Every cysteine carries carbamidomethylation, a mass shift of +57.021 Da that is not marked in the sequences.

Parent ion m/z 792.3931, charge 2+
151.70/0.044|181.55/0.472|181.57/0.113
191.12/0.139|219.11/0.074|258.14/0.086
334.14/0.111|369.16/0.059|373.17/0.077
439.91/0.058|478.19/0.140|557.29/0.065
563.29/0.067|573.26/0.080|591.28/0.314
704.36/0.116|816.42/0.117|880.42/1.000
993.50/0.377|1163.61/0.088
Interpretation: AFDSGIIPM(+15.99)EFVNK
Confidence: 90%
PTMs: oxidation on M9
Elemental formula: C72H110N16O22S
Error: +1.0 ppm
Matched intensity: 74%
Backbone bonds with an ion: 6 of 13
Protein's organism: Mus musculus
Observed mass: 1582.772 Da
Fragment matches:
151.70/0.044 ?|181.55/0.472 ?|181.57/0.113 ?
191.12/0.139 a2|219.11/0.074 b2|258.14/0.086 int SGI
334.14/0.111 b3|369.16/0.059 ?|373.17/0.077 int DSGI
439.91/0.058 ?|478.19/0.140 b5|557.29/0.065 ?
563.29/0.067 a6|573.26/0.080 b6-H2O|591.28/0.314 b6
704.36/0.116 b7|816.42/0.117 ?|880.42/1.000 y7
993.50/0.377 y8|1163.61/0.088 y10

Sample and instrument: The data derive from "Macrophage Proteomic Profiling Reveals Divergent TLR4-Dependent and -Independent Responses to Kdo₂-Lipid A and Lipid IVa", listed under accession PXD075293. The sample material stems from Mus musculus. Experimental condition: strain: immortalized bone-marrow-derived macrophages (iBMDM); material: cells; genotype: AOAH knockout; treatment: Pam3CSK4 priming then transfected Kdo2-lipid A (double stimulation); time: 6 h priming then 24 h transfection. Proteins were proteolysed with trypsin. The peptide ions were fragmented by HCD; the mass spectrometer was LTQ Orbitrap Elite.